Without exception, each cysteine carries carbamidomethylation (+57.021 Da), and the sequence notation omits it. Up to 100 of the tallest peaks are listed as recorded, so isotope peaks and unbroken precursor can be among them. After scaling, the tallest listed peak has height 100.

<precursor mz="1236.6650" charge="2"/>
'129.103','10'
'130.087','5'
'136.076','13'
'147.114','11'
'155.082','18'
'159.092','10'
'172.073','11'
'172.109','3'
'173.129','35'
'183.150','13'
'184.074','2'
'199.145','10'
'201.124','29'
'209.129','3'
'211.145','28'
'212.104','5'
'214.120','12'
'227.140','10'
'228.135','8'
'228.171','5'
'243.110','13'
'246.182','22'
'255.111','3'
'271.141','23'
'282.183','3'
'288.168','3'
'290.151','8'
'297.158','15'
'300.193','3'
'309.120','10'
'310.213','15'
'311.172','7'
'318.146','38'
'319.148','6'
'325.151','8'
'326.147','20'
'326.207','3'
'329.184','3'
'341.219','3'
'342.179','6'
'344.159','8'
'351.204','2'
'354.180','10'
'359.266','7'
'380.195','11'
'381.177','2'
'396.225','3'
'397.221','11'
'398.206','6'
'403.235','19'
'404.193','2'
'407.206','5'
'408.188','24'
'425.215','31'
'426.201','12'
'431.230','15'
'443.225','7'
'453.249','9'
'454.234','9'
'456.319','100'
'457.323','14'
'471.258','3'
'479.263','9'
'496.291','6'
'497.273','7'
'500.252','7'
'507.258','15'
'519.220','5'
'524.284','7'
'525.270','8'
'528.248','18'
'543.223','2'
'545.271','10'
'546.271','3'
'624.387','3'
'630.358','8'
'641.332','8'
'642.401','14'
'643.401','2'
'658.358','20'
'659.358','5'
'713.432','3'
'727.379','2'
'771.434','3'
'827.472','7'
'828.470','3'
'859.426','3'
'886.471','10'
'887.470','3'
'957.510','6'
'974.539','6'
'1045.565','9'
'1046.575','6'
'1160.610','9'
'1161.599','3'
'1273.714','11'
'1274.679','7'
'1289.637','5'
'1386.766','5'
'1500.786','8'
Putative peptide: TVVNGAPGYINLLDAFNAWPLVK, 0.99
Modifications: none
Explained intensity: 55%
Bonds covered: 16 of 22
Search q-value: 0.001
From protein: Bifunctional purine biosynthesis protein (ad-5, Q7SDI1)
Observed mass: 2471.315 Da
Order taken from the database: T1-V2, N4-G5, A6-Y9, I10-N11
Interpreted peaks:
y1-H2O	129.10
y1-NH3	130.09
imm(Y)	136.08
y1	147.11
imm(W)	159.09
a2	173.13
b2	201.12
y2-H2O	228.17
int(NGA)	243.11
y2	246.18
int(VNG)	271.14
b3-H2O	282.18
b3	300.19
int(PLV)	310.21
int(PGY)	318.15
int(PGY) iso1	319.15
int(INL)	341.22
int(VNGA)	342.18
y3	359.27
b4-H2O	396.23
int(WPL)	397.22
int(AFNA)	404.19
int(PGYI)	431.23
b5-H2O	453.25
b5-NH3	454.23
y4	456.32
y4 iso1	457.32
b5	471.26
int(WPLV)	496.29
b6-H2O	524.28
b6-NH3	525.27
int(PGYIN)	545.27
int(PGYIN) iso1	546.27
y5	642.40
y5 iso1	643.40
int(PGYINL)	658.36
int(PGYINL) iso1	659.36
y6	713.43
y7	827.47
y7 iso1	828.47
b9	859.43
y8-NH3	957.51
y8	974.54
y9	1045.57
y9 iso1	1046.58
y10	1160.61
y11	1273.71
y12	1386.77

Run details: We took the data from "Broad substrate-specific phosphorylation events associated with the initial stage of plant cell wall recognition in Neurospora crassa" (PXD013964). Sample organism: Neurospora crassa. Sample details: strain: FGSC 2489; genotype: wild type; medium: Vogel's salts, pre-grown on 2% sucrose; treatment: D-xylose; dose: 2 mM; time: 2 minute. Protein digestion was performed with trypsin. For these measurements the instrument was Q Exactive.